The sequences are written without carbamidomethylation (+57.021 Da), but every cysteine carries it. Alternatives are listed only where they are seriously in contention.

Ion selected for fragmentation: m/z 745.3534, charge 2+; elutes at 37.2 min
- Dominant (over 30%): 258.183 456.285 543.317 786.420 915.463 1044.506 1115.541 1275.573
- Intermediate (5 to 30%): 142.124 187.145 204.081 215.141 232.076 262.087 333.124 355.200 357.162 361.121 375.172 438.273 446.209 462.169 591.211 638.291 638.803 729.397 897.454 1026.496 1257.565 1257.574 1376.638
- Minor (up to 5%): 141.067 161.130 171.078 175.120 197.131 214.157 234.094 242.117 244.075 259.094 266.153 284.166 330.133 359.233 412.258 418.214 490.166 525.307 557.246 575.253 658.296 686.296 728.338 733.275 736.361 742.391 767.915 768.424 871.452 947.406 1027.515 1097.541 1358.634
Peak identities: -
Ranked matches: no peptide assigned
Observed mass: 1488.692 Da

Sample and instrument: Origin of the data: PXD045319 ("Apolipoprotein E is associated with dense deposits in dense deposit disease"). Organism(s): Homo sapiens. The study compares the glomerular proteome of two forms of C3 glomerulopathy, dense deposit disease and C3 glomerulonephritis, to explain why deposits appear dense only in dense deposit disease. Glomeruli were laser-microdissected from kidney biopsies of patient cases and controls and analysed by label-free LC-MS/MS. Proteins were digested with trypsin.